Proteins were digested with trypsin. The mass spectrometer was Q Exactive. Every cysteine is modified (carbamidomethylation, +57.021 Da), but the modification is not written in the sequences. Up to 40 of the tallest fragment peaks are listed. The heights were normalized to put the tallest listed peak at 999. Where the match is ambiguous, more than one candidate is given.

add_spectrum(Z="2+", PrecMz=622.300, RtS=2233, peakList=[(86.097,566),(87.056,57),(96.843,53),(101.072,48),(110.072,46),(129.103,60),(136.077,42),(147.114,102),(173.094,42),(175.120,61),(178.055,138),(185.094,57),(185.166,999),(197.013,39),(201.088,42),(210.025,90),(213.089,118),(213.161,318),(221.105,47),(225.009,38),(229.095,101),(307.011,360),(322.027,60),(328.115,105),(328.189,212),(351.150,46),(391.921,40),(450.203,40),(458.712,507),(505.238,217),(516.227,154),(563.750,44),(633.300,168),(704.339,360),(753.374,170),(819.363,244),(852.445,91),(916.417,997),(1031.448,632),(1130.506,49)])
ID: LVDPDAQSNER
Estimated probability: 99%
Mods: none; Formula: C50H82N16O21; Calculated mass: 1242.5840 Da; Share of listed intensity explained: 78%; Cleavages seen: 8 of 10; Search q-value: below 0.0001; Measured neutral mass: 1242.585 Da
What each peak is: 86.097 = immonium L/I, 87.056 = immonium N, 101.072 = immonium Q, 175.120 = y1, 185.094 = internal DP-CO, 185.166 = a2, 213.089 = internal DP, 213.161 = b2, 328.115 = internal DPD, 328.189 = b3, 450.203 = y8-NH3^2, 458.712 = y8^2, 505.238 = y4, 516.227 = y9^2, 633.300 = y5, 704.339 = y6, 819.363 = y7, 916.417 = y8, 1031.448 = y9, 1130.506 = y10